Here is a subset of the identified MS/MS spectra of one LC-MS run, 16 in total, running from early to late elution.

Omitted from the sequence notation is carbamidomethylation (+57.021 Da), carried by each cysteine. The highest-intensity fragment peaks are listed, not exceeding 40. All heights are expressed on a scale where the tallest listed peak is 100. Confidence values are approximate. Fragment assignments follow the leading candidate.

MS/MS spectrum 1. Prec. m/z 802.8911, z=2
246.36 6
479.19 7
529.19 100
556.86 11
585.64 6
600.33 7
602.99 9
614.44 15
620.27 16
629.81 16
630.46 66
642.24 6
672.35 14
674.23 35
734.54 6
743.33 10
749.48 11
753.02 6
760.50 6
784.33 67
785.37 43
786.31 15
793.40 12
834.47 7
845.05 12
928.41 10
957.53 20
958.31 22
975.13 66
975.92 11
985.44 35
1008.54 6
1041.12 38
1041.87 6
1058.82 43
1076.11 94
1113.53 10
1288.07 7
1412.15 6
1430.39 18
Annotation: y5 = 529.19, y6 = 630.46, y7 = 743.33, y9 = 928.41, y10 = 985.44, y11 = 1113.53, y12^2 = 614.44, b5 = 620.27, b7 = 734.54, b9 = 975.13, b14 = 1430.39, b5-17 = 602.99, b9-18 = 957.53, b9-17 = 958.31, a8 = 834.47
Best hit: VYDNQGGQLTPDAAR
ID confidence: near certain, 99%
Modified residues: none; Theoretical neutral mass: 1603.7590 Da; Explained intensity: 46%; Protein's organism: Trichococcus patagoniensis; Stretches of unproven order: V1-D3, P11-A14

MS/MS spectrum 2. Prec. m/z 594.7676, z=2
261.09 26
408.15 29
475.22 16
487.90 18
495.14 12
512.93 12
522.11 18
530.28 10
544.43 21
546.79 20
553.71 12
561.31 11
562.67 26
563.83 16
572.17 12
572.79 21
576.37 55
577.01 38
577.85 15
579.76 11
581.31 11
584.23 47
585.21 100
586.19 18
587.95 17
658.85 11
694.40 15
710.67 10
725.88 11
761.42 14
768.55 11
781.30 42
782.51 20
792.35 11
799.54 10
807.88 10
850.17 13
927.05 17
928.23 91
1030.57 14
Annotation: y6 = 694.40, y7 = 781.30, y8 = 928.23, b2 = 261.09, b3 = 408.15, b4 = 495.14
Best hit: M[Oxidation]LFSGEDVM[Oxidation]K
ID confidence: very likely, 90%
Modified residues: oxidation on M1 and oxidation on M9; Theoretical neutral mass: 1187.5202 Da; Explained intensity: 24%; Protein's organism: Trichococcus patagoniensis; Stretches of unproven order: M1-L2, G5-K10

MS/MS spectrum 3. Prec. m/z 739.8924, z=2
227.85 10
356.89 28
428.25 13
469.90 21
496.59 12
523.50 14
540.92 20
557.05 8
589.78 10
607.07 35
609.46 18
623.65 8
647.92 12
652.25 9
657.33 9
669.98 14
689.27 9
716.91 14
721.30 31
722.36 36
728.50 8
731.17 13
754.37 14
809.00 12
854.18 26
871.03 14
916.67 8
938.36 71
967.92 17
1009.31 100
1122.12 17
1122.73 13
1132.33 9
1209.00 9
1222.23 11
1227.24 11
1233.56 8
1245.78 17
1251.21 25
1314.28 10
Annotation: y5 = 607.07, y7 = 809.00, y8 = 938.36, y9 = 1009.31, y10 = 1122.12, y11 = 1251.21, b2 = 227.85, b3 = 356.89, b4 = 469.90, b5 = 540.92, b6 = 669.98, b10 = 1132.33, b8-18 = 854.18, b11-18 = 1227.24, b12-18 = 1314.28
Best hit: INEIAETTPYLSK
ID confidence: near certain, 99%
Modified residues: none; Theoretical neutral mass: 1477.7664 Da; Explained intensity: 55%; Protein's organism: Trichococcus patagoniensis; Stretches of unproven order: I1-N2, P9-Y10, L11-K13

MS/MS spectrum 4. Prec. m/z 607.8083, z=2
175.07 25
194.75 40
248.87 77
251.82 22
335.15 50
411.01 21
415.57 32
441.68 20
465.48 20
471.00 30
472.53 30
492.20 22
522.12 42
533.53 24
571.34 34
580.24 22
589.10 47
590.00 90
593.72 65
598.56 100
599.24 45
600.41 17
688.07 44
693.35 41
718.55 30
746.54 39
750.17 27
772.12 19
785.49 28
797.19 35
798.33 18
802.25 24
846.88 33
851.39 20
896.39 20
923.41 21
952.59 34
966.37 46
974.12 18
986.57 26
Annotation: y1 = 175.07, y4 = 522.12, y6 = 750.17, y7 = 851.39, y8 = 966.37, b2 = 248.87, b5 = 580.24, b6 = 693.35, prec-18^2 = 598.56
Best hit: FTDTDIAYLR
ID confidence: near certain, 99%
Modified residues: none; Theoretical neutral mass: 1213.5979 Da; Explained intensity: 29%; Protein's organism: Trichococcus patagoniensis; Stretches of unproven order: F1-T2, A7-L9

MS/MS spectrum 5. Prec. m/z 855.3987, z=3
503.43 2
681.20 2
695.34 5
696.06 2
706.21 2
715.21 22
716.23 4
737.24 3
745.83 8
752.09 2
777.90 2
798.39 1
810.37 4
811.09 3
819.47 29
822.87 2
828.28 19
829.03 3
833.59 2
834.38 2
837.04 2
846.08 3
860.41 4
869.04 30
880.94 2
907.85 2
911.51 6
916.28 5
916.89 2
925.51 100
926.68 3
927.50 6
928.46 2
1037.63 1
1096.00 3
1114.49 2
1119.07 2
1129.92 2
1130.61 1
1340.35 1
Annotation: y5 = 503.43, y7 = 715.21, y8 = 828.28, y9 = 927.50, b9 = 911.51, b13^2 = 695.34, b14^2 = 745.83, b15^2 = 819.47, b16^2 = 869.04, b17^2 = 925.51, y7 13C = 716.23, y9 13C = 928.46
Best hit: GAAKHEADMEGYETFVIPDDVGGR
ID confidence: very likely, 90%
Modified residues: none; Theoretical neutral mass: 2563.1649 Da; Explained intensity: 78%; Protein's organism: Trichococcus patagoniensis; Stretches of unproven order: G1-M9, E10-E13, P18-D19, D20-R24

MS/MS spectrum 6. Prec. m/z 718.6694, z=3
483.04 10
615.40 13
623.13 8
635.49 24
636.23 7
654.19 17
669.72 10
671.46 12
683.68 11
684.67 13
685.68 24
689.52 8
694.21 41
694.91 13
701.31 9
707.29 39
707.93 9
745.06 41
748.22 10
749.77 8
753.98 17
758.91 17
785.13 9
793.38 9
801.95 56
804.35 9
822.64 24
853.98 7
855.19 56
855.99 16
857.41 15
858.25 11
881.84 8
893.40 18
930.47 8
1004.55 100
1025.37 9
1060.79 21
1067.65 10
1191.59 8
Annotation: y13^2 = 671.46, y14^2 = 707.29, b12^2 = 636.23, b13^2 = 685.68, b14^2 = 758.91, b19^2 = 1004.55, b14-18^2 = 749.77, b15-18^2 = 793.38
Best hit: NHSQQFAEDAAAVFSSM[Oxidation]GIK
ID confidence: very likely, 90%
Modified residues: oxidation on M17; Theoretical neutral mass: 2152.9848 Da; Explained intensity: 29%; Protein's organism: Trichococcus patagoniensis; Stretches of unproven order: N1-F6, E8-A12, S15-I19

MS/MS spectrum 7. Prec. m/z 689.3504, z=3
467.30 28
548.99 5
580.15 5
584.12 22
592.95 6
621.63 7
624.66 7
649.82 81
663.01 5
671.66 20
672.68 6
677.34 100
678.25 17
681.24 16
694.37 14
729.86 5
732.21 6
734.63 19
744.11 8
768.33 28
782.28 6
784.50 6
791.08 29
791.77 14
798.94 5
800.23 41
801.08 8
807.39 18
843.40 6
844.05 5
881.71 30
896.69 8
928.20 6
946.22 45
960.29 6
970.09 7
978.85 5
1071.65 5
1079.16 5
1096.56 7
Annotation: y3 = 467.30, y5 = 681.24, y6 = 768.33, y9 = 1096.56, y9^2 = 548.99, b6 = 694.37, b7 = 807.39, b9 = 1071.65, b11^2 = 649.82, b13^2 = 744.11, b14^2 = 800.23, b16^2 = 946.22, b6-17 = 677.34, b10-18^2 = 584.12, b14-18^2 or b14-17^2 = 791.77, y7 or b15^2 = 881.71, b6-17 13C = 678.25
Best hit: RGYPGYLYTNLSTLYER
ID confidence: near certain, 99%
Modified residues: none; Theoretical neutral mass: 2065.0269 Da; Explained intensity: 72%; Protein's organism: Trichococcus patagoniensis; Stretches of unproven order: R1-Y6, N10-L11, Y15-E16

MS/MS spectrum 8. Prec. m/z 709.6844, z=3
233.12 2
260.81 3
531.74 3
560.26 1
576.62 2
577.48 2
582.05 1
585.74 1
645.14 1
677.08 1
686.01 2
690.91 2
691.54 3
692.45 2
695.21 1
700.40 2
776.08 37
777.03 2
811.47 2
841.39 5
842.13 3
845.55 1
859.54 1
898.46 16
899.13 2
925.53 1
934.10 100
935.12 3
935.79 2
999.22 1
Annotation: y13^2 = 776.08, y14^2 = 841.39, y15^2 = 898.46, y16^2 = 934.10, b5 = 577.48
Best hit: FIANMPTEEVFSAPDFRR
ID confidence: very likely, 90%
Modified residues: none; Theoretical neutral mass: 2126.0255 Da; Explained intensity: 79%; Protein's organism: Trichococcus patagoniensis; Stretches of unproven order: F1-I2, P6-R18

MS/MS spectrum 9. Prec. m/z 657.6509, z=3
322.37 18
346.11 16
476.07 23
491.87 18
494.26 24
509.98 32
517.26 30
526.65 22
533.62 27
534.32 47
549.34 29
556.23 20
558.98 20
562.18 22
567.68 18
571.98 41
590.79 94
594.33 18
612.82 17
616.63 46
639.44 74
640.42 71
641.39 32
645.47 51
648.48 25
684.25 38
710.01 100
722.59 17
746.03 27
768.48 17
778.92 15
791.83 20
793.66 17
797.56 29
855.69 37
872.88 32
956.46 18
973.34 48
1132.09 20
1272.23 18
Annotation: y2 = 322.37, y15^2 = 855.69, b12^2 = 684.25, a5 = 549.34, b9^2 or y4-17 = 517.26, y4 or y9^2 = 534.32
Best hit: FIANMPTEEVFSAPDFR
ID confidence: very likely, 90%
Modified residues: none; Theoretical neutral mass: 1969.9244 Da; Explained intensity: 15%; Protein's organism: Trichococcus patagoniensis; Stretches of unproven order: F1-I2, A3-S12, A13-D15, F16-R17

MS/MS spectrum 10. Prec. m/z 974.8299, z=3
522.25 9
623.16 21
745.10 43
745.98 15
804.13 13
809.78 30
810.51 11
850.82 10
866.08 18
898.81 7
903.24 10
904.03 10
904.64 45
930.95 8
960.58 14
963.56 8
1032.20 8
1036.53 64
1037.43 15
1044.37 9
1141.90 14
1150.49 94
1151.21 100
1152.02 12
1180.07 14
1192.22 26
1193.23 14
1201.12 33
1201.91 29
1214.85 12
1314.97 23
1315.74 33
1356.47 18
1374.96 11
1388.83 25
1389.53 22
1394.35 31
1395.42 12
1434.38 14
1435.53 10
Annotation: y5 = 623.16, y10 = 1192.22, y12 = 1434.38, y23^3 = 904.03, b13^2 = 745.10, b18^2 = 1036.53, b20^2 = 1150.49, b21^2 = 1201.12, b23^2 = 1314.97, b24^2 = 1388.83, y20^3 or y14-18^2 = 809.78, b20-17^2 or b20-18^2 = 1141.90, y10 13C = 1193.23, y12 13C = 1435.53
Best hit: VIPADEREYGRSDIEILDLDTPMFK
ID confidence: very likely, 90%
Modified residues: none; Theoretical neutral mass: 2921.4481 Da; Explained intensity: 46%; Protein's organism: Trichococcus patagoniensis; Stretches of unproven order: V1-I2, P3-D13, I14-E15, I16-D18, L19-D20, P22-M23

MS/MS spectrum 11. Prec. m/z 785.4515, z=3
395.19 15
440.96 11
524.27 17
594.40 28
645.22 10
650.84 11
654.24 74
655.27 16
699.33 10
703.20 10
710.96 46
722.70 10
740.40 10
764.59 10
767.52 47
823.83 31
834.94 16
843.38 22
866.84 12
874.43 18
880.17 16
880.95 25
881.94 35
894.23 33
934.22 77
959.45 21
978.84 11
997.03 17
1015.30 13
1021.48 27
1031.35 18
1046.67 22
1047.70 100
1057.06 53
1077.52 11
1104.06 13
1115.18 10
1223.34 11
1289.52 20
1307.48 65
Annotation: y8 = 894.23, y12 = 1307.48, y12^2 = 654.24, y13^2 = 710.96, y14^2 = 767.52, y17^2 = 880.95, y19^2 = 959.45, y21^2 = 1057.06, b11 = 934.22, b12^2 = 524.27, b22^2 = 1031.35, y12-18 = 1289.52, y12-18^2 = 645.22
Best hit: VAAPVGVVAGIIPTTNPTSTTIFK
ID confidence: very likely, 90%
Modified residues: none; Theoretical neutral mass: 2353.3257 Da; Explained intensity: 49%; Protein's organism: Trichococcus patagoniensis; Stretches of unproven order: V1-A3, P4-V5, G6-V7, V8-G10, P13-N16, P17-I22, F23-K24

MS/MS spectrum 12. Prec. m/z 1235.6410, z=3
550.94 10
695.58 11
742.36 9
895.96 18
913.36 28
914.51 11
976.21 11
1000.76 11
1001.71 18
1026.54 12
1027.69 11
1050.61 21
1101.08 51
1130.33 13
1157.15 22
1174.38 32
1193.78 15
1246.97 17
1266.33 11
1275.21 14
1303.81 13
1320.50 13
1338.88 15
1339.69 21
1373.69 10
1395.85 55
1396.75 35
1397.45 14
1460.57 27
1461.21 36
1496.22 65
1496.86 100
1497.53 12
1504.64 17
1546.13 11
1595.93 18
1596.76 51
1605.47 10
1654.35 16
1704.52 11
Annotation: y8 = 913.36, y9 = 1026.54, y19^2 = 1000.76, y20^2 = 1050.61, y21^2 = 1101.08, y25^2 = 1338.88, y26^2 = 1395.85, y27^2 = 1461.21, y28^2 = 1496.22, y29^2 = 1546.13, y30^2 = 1596.76, y33^3 = 1174.38, b12 = 1320.50, b14 = 1504.64, b15 = 1605.47, b24^2 = 1246.97, y32^2 or b16 = 1704.52, y8 13C = 914.51
Best hit: LALTDTVAENEYALTVDDADASDVSVIPTVLKNNK
ID confidence: very likely, 90%
Modified residues: none; Theoretical neutral mass: 3703.8680 Da; Explained intensity: 52%; Protein's organism: Trichococcus patagoniensis; Stretches of unproven order: L1-A2, L3-D5, E11-Y12, A13-L14, D17-V24, S25-V26, P28-K35

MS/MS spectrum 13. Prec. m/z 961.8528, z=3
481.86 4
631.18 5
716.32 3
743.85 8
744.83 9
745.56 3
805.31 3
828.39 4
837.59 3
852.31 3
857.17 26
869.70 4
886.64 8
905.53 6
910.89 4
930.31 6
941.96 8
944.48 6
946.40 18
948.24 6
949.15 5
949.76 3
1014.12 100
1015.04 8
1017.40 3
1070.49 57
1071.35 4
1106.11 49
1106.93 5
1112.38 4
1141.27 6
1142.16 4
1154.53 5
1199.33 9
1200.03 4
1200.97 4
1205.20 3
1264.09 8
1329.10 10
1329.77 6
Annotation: y17^2 = 1014.12, y18^2 = 1070.49, y19^2 = 1106.11, y21^2 = 1199.33, y23^2 = 1329.10, y23^3 = 886.64, b8 = 857.17
Best hit: LIMEDAAIIPLYQEAETQLRNPNLK
ID confidence: very likely, 90%
Modified residues: none; Theoretical neutral mass: 2882.5212 Da; Explained intensity: 59%; Protein's organism: Trichococcus patagoniensis; Stretches of unproven order: M3-E4, D5-A6, I9-K25

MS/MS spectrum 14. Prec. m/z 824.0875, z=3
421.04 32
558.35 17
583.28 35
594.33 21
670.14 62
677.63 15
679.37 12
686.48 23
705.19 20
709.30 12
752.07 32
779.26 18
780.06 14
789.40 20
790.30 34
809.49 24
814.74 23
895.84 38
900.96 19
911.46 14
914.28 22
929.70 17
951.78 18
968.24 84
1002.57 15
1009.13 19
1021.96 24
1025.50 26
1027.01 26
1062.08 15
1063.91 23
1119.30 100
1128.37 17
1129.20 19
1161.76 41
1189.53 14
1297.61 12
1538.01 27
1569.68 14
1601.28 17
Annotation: y5 = 583.28, y6 = 670.14, y8 = 911.46, y9 = 968.24, y14^2 = 779.26, y19^2 = 1063.91, y20^2 = 1128.37, b8 = 914.28, b13^2 = 752.07, b16^2 = 900.96, b20^2 = 1119.30, b12-18^2 = 686.48
Best hit: TLEEQEAIIYAQLGQLSDAYSK
ID confidence: very likely, 90%
Modified residues: none; Theoretical neutral mass: 2469.2275 Da; Explained intensity: 43%; Protein's organism: Trichococcus patagoniensis; Stretches of unproven order: T1-L2, E4-I8, I9-L13, Q15-L16, D18-Y20, S21-K22

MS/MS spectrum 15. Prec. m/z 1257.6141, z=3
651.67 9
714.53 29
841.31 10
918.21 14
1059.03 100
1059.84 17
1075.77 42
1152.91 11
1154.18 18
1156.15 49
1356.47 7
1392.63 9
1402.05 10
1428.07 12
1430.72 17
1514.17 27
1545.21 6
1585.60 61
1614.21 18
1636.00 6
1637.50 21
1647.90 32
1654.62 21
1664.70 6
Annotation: y13 = 1402.05, y19^2 = 1059.03, y24^2 = 1392.63, y25^2 = 1428.07, y28^2 = 1585.60, y29^2 = 1614.21, y30^2 = 1664.70, b7 = 714.53
Best hit: VITETGLTTADEM[Oxidation]LYPENLDFVDDLVSYHAVGAR
ID confidence: very likely, 90%
Modified residues: oxidation on M13; Theoretical neutral mass: 3769.8033 Da; Explained intensity: 44%; Protein's organism: Trichococcus patagoniensis; Stretches of unproven order: V1-E4, D11-Y15, P16-F21, V22-R34

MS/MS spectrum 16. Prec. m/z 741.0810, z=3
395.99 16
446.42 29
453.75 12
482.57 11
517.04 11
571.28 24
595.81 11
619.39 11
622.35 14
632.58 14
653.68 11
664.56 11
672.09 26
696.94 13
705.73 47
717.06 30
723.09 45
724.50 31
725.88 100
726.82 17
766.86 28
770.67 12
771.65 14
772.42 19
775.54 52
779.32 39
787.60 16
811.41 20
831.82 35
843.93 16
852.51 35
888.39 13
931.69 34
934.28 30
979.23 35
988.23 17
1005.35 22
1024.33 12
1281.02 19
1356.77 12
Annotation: y4 = 446.42, y5 = 517.04, y6 = 664.56, y7 = 811.41, y13^2 = 725.88, y14^2 = 775.54, y15^2 = 831.82, b14^2 = 705.73, b15^2 = 779.32, b17^2 = 888.39, b18^2 = 931.69, b20^2 = 1024.33, y13-18^2 = 717.06, b14-18^2 = 696.94, b15-18^2 = 770.67, b16-18^2 = 843.93
Best hit: TTTVGVIVPDVTNLFFASLAR
ID confidence: very likely, 90%
Modified residues: none; Theoretical neutral mass: 2220.2154 Da; Explained intensity: 49%; Protein's organism: Trichococcus patagoniensis; Stretches of unproven order: T1-V6, P9-L14, L19-A20

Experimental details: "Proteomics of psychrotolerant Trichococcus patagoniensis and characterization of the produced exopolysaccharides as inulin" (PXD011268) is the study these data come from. The sample material stems from Trichococcus patagoniensis. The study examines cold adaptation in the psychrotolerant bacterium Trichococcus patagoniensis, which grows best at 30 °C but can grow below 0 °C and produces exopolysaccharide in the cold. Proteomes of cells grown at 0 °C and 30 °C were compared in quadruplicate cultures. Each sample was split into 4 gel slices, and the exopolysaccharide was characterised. Conditions of this sample: strain: DSM 18806T; material: cells; treatment: growth at 30 °C; extract: French press lysate, in-gel tryptic digest; fraction: gel slice b. Cleavage enzyme: trypsin. The measurements used LTQ Orbitrap as the mass spectrometer and CID for fragmentation. The fragment scans are low resolution (about ±0.5 m/z).